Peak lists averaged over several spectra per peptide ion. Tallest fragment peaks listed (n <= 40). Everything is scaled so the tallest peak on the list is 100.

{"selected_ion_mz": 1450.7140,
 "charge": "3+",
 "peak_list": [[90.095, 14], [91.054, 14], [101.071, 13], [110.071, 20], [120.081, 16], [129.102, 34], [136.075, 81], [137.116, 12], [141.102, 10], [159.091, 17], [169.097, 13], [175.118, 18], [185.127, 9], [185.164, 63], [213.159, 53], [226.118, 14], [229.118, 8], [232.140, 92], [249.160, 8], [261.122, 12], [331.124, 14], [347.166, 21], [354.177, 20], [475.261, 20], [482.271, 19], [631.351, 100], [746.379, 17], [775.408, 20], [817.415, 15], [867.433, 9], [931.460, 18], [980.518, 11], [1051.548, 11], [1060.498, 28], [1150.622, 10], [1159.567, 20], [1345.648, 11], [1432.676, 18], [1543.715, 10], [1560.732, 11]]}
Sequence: VIYPAGQKQEQLAVTNNDENSTYLIQSWVENADGVKDGR - fairly confident, 90%
Molecular formula: C188H293N53O66
Bonds covered: 14 of 38
Protein: Chaperone protein FimC (fimC, P31697)
Position in protein: 45-83
Assigned peaks:
| m/z | ion |
|---|---|
| 101.07 | imm. Q |
| 136.08 | imm. Y |
| 141.10 | int. PA-CO |
| 159.09 | imm. W |
| 169.10 | int. PA |
| 175.12 | y1 |
| 185.13 | int. LA |
| 185.16 | a2 |
| 213.16 | b2 |
| 226.12 | int. PAG |
| 229.12 | int. VE |
| 232.14 | y2 |
| 261.12 | int. YP |
| 331.12 | int. ENS |
| 347.17 | y3 |
| 354.18 | int. PAGQ |
| 475.26 | y4 |
| 482.27 | int. PAGQK |
| 631.35 | y6 |
| 746.38 | y7 |
| 817.42 | y8 |
| 931.46 | y9 |
| 1060.50 | y10 |
| 1159.57 | y11 |
| 1345.65 | y12 |
| 1432.68 | y13 |
| 1543.72 | y14-NH3 |
| 1560.73 | y14 |

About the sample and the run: Species: Escherichia coli. Fragmentation mode: HCD.